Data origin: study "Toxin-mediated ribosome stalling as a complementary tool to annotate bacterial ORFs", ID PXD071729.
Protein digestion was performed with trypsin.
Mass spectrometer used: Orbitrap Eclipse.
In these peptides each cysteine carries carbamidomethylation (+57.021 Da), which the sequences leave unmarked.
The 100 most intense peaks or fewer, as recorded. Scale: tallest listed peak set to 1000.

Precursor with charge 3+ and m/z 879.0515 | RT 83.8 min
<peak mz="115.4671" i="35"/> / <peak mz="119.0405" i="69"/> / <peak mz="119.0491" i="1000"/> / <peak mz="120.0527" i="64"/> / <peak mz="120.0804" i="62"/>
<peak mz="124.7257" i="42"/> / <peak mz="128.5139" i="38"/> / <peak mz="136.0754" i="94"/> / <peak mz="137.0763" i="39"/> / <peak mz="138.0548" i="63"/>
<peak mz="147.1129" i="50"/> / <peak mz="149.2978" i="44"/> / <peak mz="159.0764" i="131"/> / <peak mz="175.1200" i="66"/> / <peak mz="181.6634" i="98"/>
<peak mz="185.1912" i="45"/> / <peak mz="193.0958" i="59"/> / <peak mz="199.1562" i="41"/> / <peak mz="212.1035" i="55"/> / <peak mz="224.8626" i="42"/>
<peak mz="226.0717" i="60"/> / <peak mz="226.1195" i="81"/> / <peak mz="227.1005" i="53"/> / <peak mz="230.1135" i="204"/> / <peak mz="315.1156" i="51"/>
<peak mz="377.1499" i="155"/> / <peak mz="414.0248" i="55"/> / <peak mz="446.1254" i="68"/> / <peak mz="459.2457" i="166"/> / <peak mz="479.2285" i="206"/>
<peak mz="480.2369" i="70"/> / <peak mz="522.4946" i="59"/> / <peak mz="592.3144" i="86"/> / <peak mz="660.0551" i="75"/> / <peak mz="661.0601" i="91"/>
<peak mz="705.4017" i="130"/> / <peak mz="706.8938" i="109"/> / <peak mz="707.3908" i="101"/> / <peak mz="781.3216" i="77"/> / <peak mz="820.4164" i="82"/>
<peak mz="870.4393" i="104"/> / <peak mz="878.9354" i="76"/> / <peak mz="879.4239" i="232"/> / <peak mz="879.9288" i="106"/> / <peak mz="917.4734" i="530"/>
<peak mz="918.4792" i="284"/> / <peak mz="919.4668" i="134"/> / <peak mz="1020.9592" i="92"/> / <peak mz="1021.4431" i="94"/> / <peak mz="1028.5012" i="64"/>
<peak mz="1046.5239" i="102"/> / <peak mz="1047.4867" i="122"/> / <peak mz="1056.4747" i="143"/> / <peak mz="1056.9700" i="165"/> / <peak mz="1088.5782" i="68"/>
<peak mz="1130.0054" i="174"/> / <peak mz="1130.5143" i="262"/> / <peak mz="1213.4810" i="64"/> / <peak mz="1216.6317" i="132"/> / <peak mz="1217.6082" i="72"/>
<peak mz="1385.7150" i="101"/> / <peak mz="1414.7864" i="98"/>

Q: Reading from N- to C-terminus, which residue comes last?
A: That is lysine (K).

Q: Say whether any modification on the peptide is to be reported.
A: Yes, the peptide carries oxidation on M4.

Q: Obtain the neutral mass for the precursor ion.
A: M = (m/z − 1.00728) × 3 = 2634.133 Da.

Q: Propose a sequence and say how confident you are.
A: TGAM[Oxidation]FACEHEGPDGLEPDLICTAK 0.99

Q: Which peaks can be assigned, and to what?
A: 120.0804 (imm. F) | 147.1129 (y1) | 159.0764 (b2) | 212.1035 (b3-H2O) | 230.1135 (b3) | 377.1499 (b4) | 459.2457 (y8 2+) | 479.2285 (y4) | 592.3144 (y5) | 705.4017 (y6) | 820.4164 (y7) | 917.4734 (y8) | 918.4792 (y8 isotope) | 1020.9592 (y18 2+) | 1028.5012 (y9-H2O) | 1046.5239 (y9) | 1047.4867 (y19-H2O 2+) | 1056.4747 (y19 2+) | 1056.9700 (y19 2+ isotope) | 1130.0054 (y20 2+) | 1130.5143 (y20 2+ isotope) | 1216.6317 (y11)

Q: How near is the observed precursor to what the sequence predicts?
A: By calculation the m/z is 879.0540, which means an error of -2.8 ppm.

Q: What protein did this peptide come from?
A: 4-aminobutyrate aminotransferase (gabT, P9WQ79), residues 271 to 294.